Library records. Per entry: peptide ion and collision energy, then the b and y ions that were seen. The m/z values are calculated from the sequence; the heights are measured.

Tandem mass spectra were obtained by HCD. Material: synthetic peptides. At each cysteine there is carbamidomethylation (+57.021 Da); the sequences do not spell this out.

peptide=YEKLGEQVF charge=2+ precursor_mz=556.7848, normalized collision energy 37
166.086	100	y(1)
265.155	19	y(2)
293.113	26	b(2)
360.682	4	b(6)^2
393.213	2	y(3)
421.208	9	b(3)
424.711	3	b(7)^2
475.253	4	y(8)^2
522.256	2	y(4)
534.292	25	b(4)
591.314	9	b(5)
692.361	3	y(6)
720.356	22	b(6)
820.456	19	y(7)
848.415	37	b(7)
947.483	5	b(8)
949.499	4	y(8)

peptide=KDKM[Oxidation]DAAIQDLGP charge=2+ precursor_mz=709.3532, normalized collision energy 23
116.071	24	y(1)
173.092	40	y(2)
244.129	6	b(2)
286.176	16	y(3)
372.224	4	b(3)
401.203	8	y(4)
509.255	7	b(9)^2
529.262	10	y(5)
566.769	67	b(10)^2
623.311	83	b(11)^2
634.286	10	b(5)
642.346	6	y(6)
651.822	100	b(12)^2
705.324	6	b(6)
776.361	9	b(7)
889.445	21	b(8)
1017.503	12	b(9)
1132.530	21	b(10)
1245.614	12	b(11)
1302.636	5	b(12)

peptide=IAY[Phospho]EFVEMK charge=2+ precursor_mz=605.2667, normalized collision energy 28
147.113	20	y(1)
185.128	36	b(2)
278.153	26	y(2)
407.196	19	y(3)
428.158	12	b(3)
506.264	15	y(4)
548.725	34	y(8)^2
557.201	7	b(4)
653.333	22	y(5)
704.269	8	b(5)
782.375	19	y(6)
803.338	5	b(6)
1025.405	91	y(7)
1096.442	100	y(8)

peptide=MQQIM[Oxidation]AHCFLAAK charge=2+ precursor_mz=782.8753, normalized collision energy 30
147.113	41	y(1)
218.150	48	y(2)
260.106	100	b(2)
289.187	46	y(3)
388.165	96	b(3)
402.271	9	y(4)
501.249	15	b(4)
582.243	11	b(9)^2
589.296	9	y(10)^2
653.326	9	y(11)^2
709.370	41	y(6)
719.321	9	b(6)
846.429	45	y(7)
917.466	38	y(8)
1016.411	9	b(8)
1064.502	47	y(9)
1177.586	29	y(10)

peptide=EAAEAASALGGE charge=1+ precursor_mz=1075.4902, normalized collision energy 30
201.087	59	b(2)
272.124	100	b(3)
401.167	39	b(4)
446.225	20	y(5)
472.204	52	b(5)
533.257	23	y(6)
543.241	39	b(6)
604.294	14	y(7)
630.273	29	b(7)
675.331	8	y(8)

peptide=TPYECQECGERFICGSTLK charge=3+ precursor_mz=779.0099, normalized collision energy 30
147.113	36	y(1)
199.108	28	b(2)
260.197	19	y(2)
361.245	5	y(3)
362.171	17	b(3)
491.214	14	b(4)
505.298	5	y(5)
634.327	3	y(11)^2
665.329	16	y(6)
714.342	21	y(12)^2
778.863	55	y(13)^2
842.893	19	y(14)^2
922.908	83	y(15)^2
987.429	86	y(16)^2
1068.961	100	y(17)^2
1117.487	12	y(18)^2

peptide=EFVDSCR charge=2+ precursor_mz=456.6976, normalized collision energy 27
175.119	3	y(1)
277.118	10	b(2)
318.642	9	y(5)^2
335.150	5	y(2)
392.176	1	y(6)^2
422.182	38	y(3)
537.209	100	y(4)
636.277	52	y(5)
783.345	3	y(6)

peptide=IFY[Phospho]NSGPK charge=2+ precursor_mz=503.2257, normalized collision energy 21
244.166	3	y(2)
261.160	35	b(2)
301.187	3	y(3)
388.219	3	y(4)
446.684	48	y(7)^2
502.262	8	y(5)
504.189	6	b(3)
745.292	100	y(6)
762.286	1	b(6)
892.360	69	y(7)

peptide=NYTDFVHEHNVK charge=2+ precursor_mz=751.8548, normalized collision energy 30
147.113	23	y(1)
246.181	17	y(2)
278.114	65	b(2)
360.224	24	y(3)
379.161	17	b(3)
382.196	3	y(6)^2
494.188	20	b(4)
497.283	49	y(4)
505.264	21	y(8)^2
562.778	12	y(9)^2
572.246	15	b(9)^2
613.302	66	y(10)^2
626.326	35	y(5)
629.268	42	b(10)^2
641.257	9	b(5)
678.802	15	b(11)^2
694.833	37	y(11)^2
740.325	9	b(6)
763.385	100	y(6)
862.453	39	y(7)
877.384	18	b(7)
1006.427	17	b(8)
1009.521	41	y(8)
1124.548	51	y(9)
1143.485	11	b(9)
1225.596	75	y(10)
1257.528	11	b(10)
1356.597	5	b(11)

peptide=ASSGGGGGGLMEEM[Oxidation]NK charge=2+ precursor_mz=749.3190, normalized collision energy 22
408.191	11	y(3)
537.234	22	y(4)
626.768	33	y(13)^2
666.276	33	y(5)
670.284	100	y(14)^2
701.321	22	b(10)
713.800	22	y(15)^2
797.317	44	y(6)
832.362	11	b(11)
967.422	22	y(8)
1024.444	22	y(9)
1081.465	33	y(10)
1138.487	22	y(11)
1195.508	22	y(12)
1252.530	11	y(13)